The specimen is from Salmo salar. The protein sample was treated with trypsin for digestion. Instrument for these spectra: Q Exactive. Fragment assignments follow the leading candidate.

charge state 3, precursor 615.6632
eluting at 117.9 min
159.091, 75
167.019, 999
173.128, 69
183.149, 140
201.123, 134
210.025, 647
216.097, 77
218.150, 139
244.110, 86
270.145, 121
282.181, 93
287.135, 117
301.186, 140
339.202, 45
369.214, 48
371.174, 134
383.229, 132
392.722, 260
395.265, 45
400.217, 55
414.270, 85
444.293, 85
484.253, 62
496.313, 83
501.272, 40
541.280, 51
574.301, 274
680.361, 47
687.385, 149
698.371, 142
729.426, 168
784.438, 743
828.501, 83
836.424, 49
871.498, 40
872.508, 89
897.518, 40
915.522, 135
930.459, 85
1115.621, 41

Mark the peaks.
270.145 b3, 282.181 int. PAL, 301.186 y3, 371.174 int. PIC(cam), 383.229 b4, 392.722 y7²⁺, 395.265 int. PALL, 414.270 y4, 496.313 b5, 541.280 int. PIC(cam)LG, 574.301 y5, 680.361 b7-H2O, 687.385 y6, 698.371 b7, 784.438 y7, 897.518 y8, 930.459 b9-H2O

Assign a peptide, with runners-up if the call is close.
TPALLSDYSLPIC(cam)LGPK
Est. probability: 99%
Other candidates: none in contention

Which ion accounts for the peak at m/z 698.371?
The annotation at m/z 698.371 is b7, which stands for the first 7 residues (TPALLSD), charge 1+.